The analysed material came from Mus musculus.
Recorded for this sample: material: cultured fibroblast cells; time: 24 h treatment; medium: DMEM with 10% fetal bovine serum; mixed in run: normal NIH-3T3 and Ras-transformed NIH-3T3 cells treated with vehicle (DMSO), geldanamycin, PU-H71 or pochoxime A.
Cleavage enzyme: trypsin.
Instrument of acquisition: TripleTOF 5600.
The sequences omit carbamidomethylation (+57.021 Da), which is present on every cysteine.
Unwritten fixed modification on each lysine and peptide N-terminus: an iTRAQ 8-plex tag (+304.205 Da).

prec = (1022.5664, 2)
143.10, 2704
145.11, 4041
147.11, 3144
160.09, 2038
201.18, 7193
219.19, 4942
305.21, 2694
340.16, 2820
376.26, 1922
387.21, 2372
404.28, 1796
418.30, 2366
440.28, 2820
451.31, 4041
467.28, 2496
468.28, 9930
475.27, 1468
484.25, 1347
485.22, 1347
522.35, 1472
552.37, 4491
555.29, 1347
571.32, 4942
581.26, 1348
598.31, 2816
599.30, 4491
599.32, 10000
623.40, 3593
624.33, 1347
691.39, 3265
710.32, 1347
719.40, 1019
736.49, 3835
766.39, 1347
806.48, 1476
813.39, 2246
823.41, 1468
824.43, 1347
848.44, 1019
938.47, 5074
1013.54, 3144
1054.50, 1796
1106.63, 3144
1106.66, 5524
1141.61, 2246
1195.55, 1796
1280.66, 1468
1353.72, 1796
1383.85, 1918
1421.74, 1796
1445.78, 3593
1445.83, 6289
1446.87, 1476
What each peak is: 451.31 y1, 552.37 y2, 623.40 y3, 736.49 y4, 1106.66 y7, 1445.83 y10, 468.28 b1, 599.32 b2, 824.43 b4, 938.47 b5, 1195.55 b7, 1421.74 b9, 440.28 a1, 571.32 a2, 485.22 internal NPCI, 305.21 whole tag
Candidate: YMPQNPCIIATK
Conf.: 0.99
Theoretical neutral mass: 2043.1107 Da; Error: +3.7 ppm; Share of listed intensity explained: 44%; Taxon: Mus musculus; Measured neutral mass: 2043.118 Da